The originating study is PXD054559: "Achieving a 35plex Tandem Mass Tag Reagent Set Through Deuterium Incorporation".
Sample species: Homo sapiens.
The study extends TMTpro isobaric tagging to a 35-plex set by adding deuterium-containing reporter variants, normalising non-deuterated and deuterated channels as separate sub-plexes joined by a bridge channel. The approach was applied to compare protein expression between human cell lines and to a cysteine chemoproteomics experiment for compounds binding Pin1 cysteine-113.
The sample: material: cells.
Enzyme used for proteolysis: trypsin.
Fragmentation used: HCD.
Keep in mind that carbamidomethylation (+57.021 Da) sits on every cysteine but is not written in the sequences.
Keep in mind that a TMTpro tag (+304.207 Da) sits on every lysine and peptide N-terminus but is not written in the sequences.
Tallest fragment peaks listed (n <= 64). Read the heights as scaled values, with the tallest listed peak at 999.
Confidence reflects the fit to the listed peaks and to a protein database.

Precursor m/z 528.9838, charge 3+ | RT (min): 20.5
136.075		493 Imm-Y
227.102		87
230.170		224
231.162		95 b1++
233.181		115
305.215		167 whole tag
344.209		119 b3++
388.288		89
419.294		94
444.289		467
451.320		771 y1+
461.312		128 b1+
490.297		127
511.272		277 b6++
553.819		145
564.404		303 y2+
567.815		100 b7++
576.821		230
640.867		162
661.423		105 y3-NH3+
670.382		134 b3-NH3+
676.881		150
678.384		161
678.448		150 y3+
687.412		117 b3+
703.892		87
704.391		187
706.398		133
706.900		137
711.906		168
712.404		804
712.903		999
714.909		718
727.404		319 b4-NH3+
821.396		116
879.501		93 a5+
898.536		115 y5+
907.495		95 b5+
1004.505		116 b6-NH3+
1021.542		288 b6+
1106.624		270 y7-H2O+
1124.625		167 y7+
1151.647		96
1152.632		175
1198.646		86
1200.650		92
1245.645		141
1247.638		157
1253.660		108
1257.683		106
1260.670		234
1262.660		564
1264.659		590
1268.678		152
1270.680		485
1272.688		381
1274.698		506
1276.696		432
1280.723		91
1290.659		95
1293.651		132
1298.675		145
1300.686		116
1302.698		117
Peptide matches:
* RPEGYNLK (98%)
Matched intensity: 30%
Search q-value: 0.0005
Precursor neutral mass: 1583.930 Da